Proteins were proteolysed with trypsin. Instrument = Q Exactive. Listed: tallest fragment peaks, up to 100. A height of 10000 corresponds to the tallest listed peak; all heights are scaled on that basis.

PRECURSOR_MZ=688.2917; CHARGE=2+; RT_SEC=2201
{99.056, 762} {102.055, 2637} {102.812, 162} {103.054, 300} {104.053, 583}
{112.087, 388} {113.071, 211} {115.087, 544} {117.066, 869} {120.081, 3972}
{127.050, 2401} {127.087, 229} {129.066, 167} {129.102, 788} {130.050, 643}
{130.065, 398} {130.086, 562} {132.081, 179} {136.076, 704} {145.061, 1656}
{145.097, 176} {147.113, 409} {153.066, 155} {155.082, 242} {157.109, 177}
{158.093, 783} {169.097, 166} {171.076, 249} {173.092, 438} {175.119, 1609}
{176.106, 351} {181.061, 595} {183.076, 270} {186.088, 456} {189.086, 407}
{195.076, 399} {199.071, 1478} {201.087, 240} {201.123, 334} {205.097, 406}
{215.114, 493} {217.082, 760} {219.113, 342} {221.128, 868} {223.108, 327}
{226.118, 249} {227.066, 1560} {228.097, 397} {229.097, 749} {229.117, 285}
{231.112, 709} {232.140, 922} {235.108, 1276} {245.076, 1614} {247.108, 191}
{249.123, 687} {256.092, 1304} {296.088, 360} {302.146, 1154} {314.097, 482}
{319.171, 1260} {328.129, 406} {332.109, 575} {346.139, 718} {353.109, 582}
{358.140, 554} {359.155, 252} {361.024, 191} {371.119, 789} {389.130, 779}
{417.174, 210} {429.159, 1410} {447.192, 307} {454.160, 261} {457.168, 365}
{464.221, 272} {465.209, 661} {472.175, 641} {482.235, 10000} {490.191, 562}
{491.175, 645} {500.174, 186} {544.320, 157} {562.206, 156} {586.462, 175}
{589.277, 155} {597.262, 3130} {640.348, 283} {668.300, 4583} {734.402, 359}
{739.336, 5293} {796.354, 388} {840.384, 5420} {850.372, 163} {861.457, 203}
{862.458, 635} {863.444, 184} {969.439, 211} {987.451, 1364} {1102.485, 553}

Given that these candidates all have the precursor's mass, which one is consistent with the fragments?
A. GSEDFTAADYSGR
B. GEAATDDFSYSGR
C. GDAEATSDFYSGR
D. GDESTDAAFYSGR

Option A, GSEDFTAADYSGR. Matched b and y ions: 12 for A, 4 for B, 4 for C and 6 for D.

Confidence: firm, 99%
Assigned peaks: 482.24: y4 | 840.38: y8 | 739.34: y7 | 668.30: y6 | 120.08: imm. F | 597.26: y5 | 102.06: imm. E | 127.05: b2-H2O | 145.06: b2 | 245.08: int(ED) | 175.12: y1 | 227.07: int(ED-H2O) | 199.07: int(SE-H2O) | 987.45: y9 | 256.09: b3-H2O | 319.17: y3 | 302.15: y3-NH3 | 232.14: y2 | 117.07: a2 | 221.13: int(FT-CO) | 371.12: b4-H2O | 158.09: y1-NH3 | 389.13: b4 | 217.08: int(SE) | 231.11: int(FT-H2O) | 136.08: imm. Y | 249.12: int(FT) | 465.21: y4-NH3 | 332.11: int(SED) | 1102.49: y10 | 215.11: y2-NH3 | 314.10: int(SED-H2O) | 173.09: int(TA) | 189.09: int(SE-CO) | 112.09: imm. R-NH3 | 464.22: y4-H2O | 359.16: int(TAAD) | 155.08: int(TA-H2O) | 969.44: y9-H2O | 157.11: y1-H2O | 145.10: int(TA-CO)